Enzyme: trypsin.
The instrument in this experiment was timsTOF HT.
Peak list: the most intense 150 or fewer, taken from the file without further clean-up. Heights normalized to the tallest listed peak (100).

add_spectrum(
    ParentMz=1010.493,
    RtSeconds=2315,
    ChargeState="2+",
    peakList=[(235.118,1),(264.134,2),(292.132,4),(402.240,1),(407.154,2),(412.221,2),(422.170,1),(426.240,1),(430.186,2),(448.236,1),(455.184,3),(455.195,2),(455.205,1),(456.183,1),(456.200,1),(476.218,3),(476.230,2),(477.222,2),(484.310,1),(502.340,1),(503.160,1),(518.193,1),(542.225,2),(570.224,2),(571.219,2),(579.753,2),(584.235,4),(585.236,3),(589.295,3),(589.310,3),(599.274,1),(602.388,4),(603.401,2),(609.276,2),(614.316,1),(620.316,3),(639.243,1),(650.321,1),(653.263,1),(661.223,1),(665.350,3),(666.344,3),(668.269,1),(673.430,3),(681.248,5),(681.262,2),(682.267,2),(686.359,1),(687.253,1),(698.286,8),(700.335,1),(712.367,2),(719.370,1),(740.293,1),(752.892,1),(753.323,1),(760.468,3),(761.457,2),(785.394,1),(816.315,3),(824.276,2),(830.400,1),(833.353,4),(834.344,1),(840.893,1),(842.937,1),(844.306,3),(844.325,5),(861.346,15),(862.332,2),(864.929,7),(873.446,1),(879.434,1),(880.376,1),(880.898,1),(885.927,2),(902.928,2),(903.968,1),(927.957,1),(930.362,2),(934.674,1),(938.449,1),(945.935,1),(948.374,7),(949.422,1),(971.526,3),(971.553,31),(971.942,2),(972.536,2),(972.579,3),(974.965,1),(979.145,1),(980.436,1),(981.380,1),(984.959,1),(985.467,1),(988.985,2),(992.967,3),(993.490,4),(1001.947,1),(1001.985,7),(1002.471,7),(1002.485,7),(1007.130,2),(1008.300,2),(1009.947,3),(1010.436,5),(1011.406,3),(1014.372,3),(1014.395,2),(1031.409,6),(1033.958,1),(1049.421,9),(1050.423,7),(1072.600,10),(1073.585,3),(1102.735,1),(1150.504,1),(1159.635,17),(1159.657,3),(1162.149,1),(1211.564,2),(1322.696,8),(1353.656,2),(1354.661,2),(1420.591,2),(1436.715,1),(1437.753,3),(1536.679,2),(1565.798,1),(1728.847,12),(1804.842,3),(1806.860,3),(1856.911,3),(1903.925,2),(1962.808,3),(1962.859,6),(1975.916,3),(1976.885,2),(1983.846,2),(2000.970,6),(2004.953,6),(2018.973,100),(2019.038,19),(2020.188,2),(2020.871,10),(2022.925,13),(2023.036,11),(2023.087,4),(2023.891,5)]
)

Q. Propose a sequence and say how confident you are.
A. YQYENYSTPNSATQLLK
ID confidence: almost certain, 99%
Alternative assignments: none

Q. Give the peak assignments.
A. y5 at 602.388, y6 at 673.430, y7 at 760.468, y9 at 971.553, y10 at 1072.600, y11 at 1159.635, y12 at 1322.696, y14 at 1565.798, y15 at 1728.847, y15++ at 864.929, y16 at 1856.911, b2 at 292.132, b3 at 455.195, b4 at 584.235, b5 at 698.286, b6 at 861.346, b7 at 948.374, b8 at 1049.421, y4-NH3 at 484.310, b5-NH3 at 681.248, b6-NH3 at 844.306, b7-H2O at 930.362, b8-H2O at 1031.409, a2 at 264.134, a6 at 833.353, parent-NH3++ at 1001.985, YEN internal at 407.154, YENY internal at 570.224, parent-NH3++ isotope at 1002.485, b8 isotope at 1050.423

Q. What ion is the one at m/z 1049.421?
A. The peak at m/z 1049.421 is assigned to b8, which represents the first 8 residues (YQYENYST), charge 1+.